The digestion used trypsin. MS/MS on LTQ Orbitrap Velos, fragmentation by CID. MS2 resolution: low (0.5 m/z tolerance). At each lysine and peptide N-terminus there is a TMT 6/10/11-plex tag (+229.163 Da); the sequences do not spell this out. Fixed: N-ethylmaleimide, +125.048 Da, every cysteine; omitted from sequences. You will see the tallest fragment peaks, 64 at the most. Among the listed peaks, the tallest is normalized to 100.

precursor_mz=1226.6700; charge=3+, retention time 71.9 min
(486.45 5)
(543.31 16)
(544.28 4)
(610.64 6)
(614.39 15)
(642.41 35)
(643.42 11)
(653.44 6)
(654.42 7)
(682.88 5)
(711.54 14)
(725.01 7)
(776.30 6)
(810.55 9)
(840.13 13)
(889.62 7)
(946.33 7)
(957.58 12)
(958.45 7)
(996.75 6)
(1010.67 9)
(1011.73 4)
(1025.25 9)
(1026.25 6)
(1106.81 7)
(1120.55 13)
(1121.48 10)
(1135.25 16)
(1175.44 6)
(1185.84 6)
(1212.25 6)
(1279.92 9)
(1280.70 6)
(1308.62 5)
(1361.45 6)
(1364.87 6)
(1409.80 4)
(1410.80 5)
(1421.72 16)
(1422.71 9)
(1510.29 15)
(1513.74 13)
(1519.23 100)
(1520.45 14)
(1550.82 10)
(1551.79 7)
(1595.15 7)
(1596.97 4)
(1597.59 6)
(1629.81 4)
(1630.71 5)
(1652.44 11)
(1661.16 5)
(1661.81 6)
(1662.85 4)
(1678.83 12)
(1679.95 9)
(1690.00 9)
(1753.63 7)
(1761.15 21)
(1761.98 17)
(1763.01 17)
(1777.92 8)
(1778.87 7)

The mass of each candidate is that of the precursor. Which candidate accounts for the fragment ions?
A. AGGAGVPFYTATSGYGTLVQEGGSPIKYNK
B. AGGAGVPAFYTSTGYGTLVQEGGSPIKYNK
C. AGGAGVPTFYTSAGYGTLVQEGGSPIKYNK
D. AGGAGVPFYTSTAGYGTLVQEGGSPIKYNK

It is B, AGGAGVPAFYTSTGYGTLVQEGGSPIKYNK. How many b and y ions does each candidate match? 29 for A, 36 for B, 29 for C and 29 for D.

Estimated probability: 99%
Peak identities:
| m/z | ion |
|---|---|
| 486.45 | b4 |
| 543.31 | b5 |
| 544.28 | b5 iso1 |
| 614.39 | a6 |
| 642.41 | b6 |
| 643.42 | b6 iso1 |
| 653.44 | y3 |
| 654.42 | y7^2+ |
| 682.88 | y8^2+ |
| 711.54 | y9^2+ or a7 |
| 810.55 | b8 |
| 840.13 | y11^2+ |
| 889.62 | y12^2+ |
| 957.58 | b9 |
| 958.45 | b9 iso1 |
| 996.75 | y14^2+ |
| 1010.67 | y4 |
| 1011.73 | y4 iso1 |
| 1025.25 | y15^2+ |
| 1120.55 | b10 |
| 1121.48 | b10 iso1 |
| 1135.25 | y17^2+ |
| 1185.84 | y18^2+ |
| 1279.92 | y20^2+ |
| 1308.62 | b12 |
| 1361.45 | y21^2+ |
| 1364.87 | y8 |
| 1409.80 | b13 |
| 1410.80 | b13 iso1 |
| 1421.72 | y9 |
| 1422.71 | y9 iso1 |
| 1510.29 | y24-NH3^2+ or y24-H2O^2+ |
| 1513.74 | b27^2+ |
| 1519.23 | y24^2+ |
| 1550.82 | y10 |
| 1551.79 | y10 iso1 |
| 1596.97 | y26^2+ |
| 1629.81 | b15 |
| 1630.71 | b15 iso1 |
| 1661.81 | y11-NH3 |
| 1662.85 | y11-NH3 iso1 |
| 1678.83 | y11 |
| 1679.95 | y11 iso1 |
| 1777.92 | y12 |
| 1778.87 | y12 iso1 |